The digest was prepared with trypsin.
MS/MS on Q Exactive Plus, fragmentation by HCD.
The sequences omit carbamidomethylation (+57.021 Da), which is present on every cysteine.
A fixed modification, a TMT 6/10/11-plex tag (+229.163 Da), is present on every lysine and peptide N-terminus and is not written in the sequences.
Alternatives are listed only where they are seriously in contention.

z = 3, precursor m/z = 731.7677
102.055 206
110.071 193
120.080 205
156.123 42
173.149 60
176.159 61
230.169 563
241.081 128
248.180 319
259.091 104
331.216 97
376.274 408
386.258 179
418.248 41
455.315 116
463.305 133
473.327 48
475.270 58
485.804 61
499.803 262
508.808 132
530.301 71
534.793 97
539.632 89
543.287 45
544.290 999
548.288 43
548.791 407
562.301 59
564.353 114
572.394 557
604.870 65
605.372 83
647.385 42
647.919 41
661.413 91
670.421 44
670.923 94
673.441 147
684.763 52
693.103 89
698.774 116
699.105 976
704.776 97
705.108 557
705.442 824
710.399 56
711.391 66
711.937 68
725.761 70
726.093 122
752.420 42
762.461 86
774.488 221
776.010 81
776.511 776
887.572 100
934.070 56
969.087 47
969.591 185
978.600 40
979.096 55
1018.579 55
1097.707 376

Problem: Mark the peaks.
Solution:
y1: 376.274
y3: 572.394
y4: 673.441
y5: 774.488
y6: 887.572
y8: 1097.707
y10²⁺: 776.511
b1: 331.216
b2: 418.248
b3: 475.270
b6²⁺: 548.791
b9²⁺: 710.399
b4-H3PO4: 544.290
b6-H3PO4²⁺: 499.803
b8-H3PO4²⁺: 604.870
b9-H3PO4²⁺: 661.413
b10-H3PO4²⁺: 711.937
b11-H3PO4²⁺: 762.461
precursor-H3PO4³⁺: 699.105
precursor-H2O³⁺: 725.761
precursor-NH3³⁺: 726.093
internal PK: 455.315
cleaved tag: 230.169
b8-H3PO4²⁺ 13C: 605.372

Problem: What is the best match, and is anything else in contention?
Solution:
  TSGS(+79.97)PKPLLTTPVK | 99%

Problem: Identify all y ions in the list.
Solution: y1, y3, y4, y5, y6, y8 and y10.

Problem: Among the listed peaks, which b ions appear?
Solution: b1, b2, b3, b6 and b9.

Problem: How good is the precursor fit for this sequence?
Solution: Calculation gives m/z 731.7669, hence an error of +1.0 ppm.